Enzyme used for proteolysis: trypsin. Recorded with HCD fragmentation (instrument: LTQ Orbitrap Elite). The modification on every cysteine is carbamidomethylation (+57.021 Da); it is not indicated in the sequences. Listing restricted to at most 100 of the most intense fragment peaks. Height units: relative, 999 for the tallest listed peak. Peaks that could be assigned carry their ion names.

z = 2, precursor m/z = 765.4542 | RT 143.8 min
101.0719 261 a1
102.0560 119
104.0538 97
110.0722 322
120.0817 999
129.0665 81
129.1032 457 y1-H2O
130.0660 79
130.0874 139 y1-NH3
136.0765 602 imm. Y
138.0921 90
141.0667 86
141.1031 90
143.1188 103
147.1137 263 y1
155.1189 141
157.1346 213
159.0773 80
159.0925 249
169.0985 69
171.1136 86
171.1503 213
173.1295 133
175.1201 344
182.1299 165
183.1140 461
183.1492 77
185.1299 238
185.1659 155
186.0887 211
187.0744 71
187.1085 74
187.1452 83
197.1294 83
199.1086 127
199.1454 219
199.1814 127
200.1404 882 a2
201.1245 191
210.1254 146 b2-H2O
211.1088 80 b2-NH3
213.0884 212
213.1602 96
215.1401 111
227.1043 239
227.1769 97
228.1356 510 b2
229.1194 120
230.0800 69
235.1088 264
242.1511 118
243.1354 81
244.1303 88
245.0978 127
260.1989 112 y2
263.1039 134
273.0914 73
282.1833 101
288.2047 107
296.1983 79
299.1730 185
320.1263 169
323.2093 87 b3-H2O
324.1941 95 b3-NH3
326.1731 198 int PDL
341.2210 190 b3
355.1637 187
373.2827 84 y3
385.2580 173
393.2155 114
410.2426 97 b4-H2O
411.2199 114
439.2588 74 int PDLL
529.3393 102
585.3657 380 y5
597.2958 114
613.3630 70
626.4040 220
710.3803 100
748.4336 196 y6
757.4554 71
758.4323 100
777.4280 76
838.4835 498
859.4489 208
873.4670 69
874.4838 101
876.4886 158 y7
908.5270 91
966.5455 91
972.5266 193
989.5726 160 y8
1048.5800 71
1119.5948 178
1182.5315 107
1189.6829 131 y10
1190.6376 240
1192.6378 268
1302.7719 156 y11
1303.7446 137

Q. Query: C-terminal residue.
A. K, lysine.

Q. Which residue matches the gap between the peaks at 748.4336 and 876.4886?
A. gap=128.0550; residue=glutamine (Q); residue mass=128.0586

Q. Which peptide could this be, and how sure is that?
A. QVLSLLQYPDLLK
P(correct): 99%
Another precursor seems to contribute: VVVTELALEFPEQPDLQPIR/3 at m/z 765.09, with y1 175.1201, b2 199.1454, y2 288.2047, y3 385.2580, y5 626.4040, y7 838.4835, y8 966.5455, y10 1192.6378